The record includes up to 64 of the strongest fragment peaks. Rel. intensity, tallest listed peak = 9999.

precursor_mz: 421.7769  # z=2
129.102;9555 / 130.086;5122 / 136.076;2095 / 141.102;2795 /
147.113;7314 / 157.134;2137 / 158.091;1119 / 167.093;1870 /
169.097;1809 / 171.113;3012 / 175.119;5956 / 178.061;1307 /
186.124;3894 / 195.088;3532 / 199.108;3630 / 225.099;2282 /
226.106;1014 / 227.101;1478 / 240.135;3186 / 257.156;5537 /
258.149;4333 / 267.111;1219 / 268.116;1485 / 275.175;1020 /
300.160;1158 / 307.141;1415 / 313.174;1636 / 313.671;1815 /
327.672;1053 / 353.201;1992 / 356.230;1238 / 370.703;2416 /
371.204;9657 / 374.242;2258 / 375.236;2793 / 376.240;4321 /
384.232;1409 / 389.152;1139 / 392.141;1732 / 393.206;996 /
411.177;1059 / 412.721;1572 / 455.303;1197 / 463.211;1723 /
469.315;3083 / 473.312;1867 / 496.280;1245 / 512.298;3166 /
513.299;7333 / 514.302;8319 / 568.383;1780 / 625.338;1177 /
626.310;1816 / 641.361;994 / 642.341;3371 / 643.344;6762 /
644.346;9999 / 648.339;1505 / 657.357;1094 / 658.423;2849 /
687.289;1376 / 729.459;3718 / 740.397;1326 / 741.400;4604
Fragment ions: [(129.102, "y1-H2O"), (130.086, "y1-NH3"), (147.113, "y1"), (157.134, "a2"), (258.149, "y2-NH3"), (275.175, "y2"), (356.230, "y3-H2O"), (374.242, "y3"), (469.315, "b4"), (473.312, "y4"), (568.383, "b5"), (658.423, "y5"), (729.459, "y6")]
Leading candidate: LAK(cam)VVQK
Estimated confidence: 90%
Also possible: none in contention
Modifications: carbamidomethylation on K3
Molecular formula: C38H71N11O10
Calculated monoisotopic mass: 841.5385 Da
Error: +0.8 ppm
Intensity explained: 25%
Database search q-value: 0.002
Protein: Aldehyde dehydrogenase family 16 member A1 (Aldh16a1, Q571I9)
Residues: 108-114
Observed mass: 841.539 Da

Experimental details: organism=Mus musculus. Recorded for this sample: material: liver; extract: carbamyl-lysine peptide immunoenrichment. Proteins were cut into peptides with trypsin. Measured on Orbitrap Fusion Lumos (HCD).